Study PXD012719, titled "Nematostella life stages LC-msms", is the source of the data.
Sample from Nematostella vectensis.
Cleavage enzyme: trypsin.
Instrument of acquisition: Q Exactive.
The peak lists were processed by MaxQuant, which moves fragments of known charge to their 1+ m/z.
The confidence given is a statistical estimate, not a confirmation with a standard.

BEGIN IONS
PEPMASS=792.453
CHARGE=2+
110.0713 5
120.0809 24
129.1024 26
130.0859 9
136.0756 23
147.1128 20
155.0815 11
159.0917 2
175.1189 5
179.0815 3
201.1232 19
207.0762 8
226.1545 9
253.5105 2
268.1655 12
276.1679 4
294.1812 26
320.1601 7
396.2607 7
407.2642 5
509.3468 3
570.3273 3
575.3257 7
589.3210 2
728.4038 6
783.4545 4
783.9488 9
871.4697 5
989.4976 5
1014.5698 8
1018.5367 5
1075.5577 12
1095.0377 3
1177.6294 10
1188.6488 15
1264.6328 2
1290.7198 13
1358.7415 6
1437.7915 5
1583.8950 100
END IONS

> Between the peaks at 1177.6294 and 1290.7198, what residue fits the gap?
The residue matching the gap of 113.0904 is leucine or isoleucine (L/I), residue mass 113.0841.

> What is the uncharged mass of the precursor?
It is 1582.891 Da, since (m/z − 1.00728) × 2 gives that value.

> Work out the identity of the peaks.
147.1128 y1
294.1812 y2
407.2642 y3
570.3273 y4
871.4697 y7
1018.5367 y8
1075.5577 y9
1188.6488 y10
1358.7415 y12
728.4038 y13++
226.1545 b2
396.2607 b4
509.3468 b5
1014.5698 b10
1177.6294 b11
589.3210 b11++
1290.7198 b12
1437.7915 b13
129.1024 y1-H2O
130.0859 y1-NH3
276.1679 y2-H2O
783.4545 parent-H2O++
1583.8950 parent
155.0815 internal PG
268.1655 internal PGI
120.0809 F immonium
136.0756 Y immonium

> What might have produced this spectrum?
KPGIIGFGPFYIFK, confident